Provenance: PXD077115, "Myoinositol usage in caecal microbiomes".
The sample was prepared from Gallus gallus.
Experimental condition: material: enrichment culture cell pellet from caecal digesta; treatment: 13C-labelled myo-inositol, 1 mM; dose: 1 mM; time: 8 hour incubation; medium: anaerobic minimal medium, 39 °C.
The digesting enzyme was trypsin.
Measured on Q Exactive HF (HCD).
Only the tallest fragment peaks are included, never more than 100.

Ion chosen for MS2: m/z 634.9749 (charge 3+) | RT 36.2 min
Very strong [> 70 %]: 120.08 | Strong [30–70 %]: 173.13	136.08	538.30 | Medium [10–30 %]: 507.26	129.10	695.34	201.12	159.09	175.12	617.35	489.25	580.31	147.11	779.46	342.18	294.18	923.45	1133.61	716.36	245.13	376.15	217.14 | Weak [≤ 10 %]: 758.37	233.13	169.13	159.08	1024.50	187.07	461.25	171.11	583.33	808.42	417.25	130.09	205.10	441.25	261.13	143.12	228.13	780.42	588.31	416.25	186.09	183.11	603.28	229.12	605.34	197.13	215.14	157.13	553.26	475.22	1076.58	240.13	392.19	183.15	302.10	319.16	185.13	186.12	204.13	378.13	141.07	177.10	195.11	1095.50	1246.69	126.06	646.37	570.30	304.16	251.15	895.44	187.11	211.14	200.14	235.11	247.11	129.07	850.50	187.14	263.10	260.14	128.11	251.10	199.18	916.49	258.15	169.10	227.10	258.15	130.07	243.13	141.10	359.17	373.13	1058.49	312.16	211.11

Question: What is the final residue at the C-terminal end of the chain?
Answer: Residue: arginine (R).

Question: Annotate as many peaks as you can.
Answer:
imm(Y)	136.08
y1+	175.12
a2+	183.15
b2+	211.14
y2+	304.16
internal PYD	376.15
y3+	417.25
internal PYDV	475.22
b5-H2O+	570.30
y4+	580.31
b5+	588.31
internal PYDVQ	603.28
y5+	695.34
b6+	716.36
y6+	808.42
y14++	895.44
y7+	923.45
y8+	1024.50
b9+	1095.50

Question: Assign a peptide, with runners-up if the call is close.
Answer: IPYDVQYTDIDYLER - 99%

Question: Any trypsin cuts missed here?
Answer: No site was missed.

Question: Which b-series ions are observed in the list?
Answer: b2, b5, b6 and b9.

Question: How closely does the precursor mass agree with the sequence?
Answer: Calculation gives m/z 634.9755, hence an error of -1.0 ppm.

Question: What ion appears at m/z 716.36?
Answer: Ion: b6+. m/z: 716.36. Corresponds to the first 6 residues (IPYDVQ), charge 1+.